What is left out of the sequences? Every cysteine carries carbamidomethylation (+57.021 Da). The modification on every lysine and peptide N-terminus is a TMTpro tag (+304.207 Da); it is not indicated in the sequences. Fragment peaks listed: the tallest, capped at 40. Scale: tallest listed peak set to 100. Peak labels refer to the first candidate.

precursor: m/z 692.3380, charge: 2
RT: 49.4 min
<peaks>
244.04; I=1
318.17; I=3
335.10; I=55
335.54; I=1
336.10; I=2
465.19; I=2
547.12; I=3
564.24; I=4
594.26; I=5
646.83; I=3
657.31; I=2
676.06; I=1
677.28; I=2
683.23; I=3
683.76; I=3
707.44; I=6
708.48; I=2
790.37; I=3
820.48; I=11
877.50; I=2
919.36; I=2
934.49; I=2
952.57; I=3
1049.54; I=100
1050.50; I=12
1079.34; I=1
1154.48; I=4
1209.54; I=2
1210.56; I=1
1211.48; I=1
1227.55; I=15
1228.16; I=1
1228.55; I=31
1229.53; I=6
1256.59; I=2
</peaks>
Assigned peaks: 335.10 (y2) | 564.24 (y5) | 677.28 (y6) | 790.37 (y7) | 919.36 (y8) | 465.19 (b1) | 594.26 (b2) | 707.44 (b3) | 820.48 (b4) | 877.50 (b5) | 934.49 (b6) | 1049.54 (b7) | 1209.54 (b8) | 318.17 (y2-NH3) | 547.12 (y5-NH3) | 683.23 (p-H2O 2+) | 708.48 (b3 M+1) | 1050.50 (b7 M+1) | 1210.56 (b8 M+1)
Peptide call: CEIIGGDCR
Probability: 99%
PTMs: only the fixed ones | Formula: C49[13C]7H95N15[15N]2O19S2 | Theoretical neutral mass: 1382.6607 Da | Error: +0.5 ppm | Intensity explained: 74% | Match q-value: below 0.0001 | Source protein: O-methyltransferase (KY5_6672c, A0A291QIR9) | Residues: 228-236 | Taxon: Streptomyces formicae | Residues whose order the peaks leave open: none

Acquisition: Biological source: Streptomyces formicae. Recorded for this sample: material: whole-cell biomass; medium: SFM agar; time: 5 days growth. The proteins had been digested by trypsin. The fragmentation method was CID, and the measurements were made on Orbitrap Eclipse. Fragment tolerance: 0.5 m/z.